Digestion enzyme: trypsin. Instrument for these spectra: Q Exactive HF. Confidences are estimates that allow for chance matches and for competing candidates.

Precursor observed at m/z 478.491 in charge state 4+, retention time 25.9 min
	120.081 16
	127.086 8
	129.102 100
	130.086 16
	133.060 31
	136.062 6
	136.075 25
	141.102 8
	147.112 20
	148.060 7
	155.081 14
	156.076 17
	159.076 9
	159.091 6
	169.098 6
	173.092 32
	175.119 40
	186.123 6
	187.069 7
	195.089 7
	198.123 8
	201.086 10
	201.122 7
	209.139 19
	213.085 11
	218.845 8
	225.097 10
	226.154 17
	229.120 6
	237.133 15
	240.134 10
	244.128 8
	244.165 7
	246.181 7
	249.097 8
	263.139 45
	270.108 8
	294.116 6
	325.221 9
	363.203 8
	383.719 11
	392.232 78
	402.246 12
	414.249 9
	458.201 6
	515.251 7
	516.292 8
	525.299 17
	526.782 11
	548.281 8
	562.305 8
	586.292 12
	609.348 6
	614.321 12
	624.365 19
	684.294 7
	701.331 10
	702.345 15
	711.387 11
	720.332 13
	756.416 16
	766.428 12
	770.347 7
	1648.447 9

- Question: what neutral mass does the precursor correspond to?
  1909.935 Da = 4 × (m/z − 1.00728).

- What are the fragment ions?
  175.119 [y1], 402.246 [y3], 392.232 [y6²⁺], 526.782 [y9²⁺], 562.305 [y10²⁺], 414.249 [b3], 586.292 [b5], 701.331 [b6], 766.428 [y6-NH3], 383.719 [y6-NH3²⁺], 684.294 [b6-NH3], 770.347 [b7-H2O], 270.108 [int. GPD], 458.201 [int. REGD], 609.348 [int. PQRLN]

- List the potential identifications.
  KREGDDSAGPDPQRLNR
Confidence in the match: near certain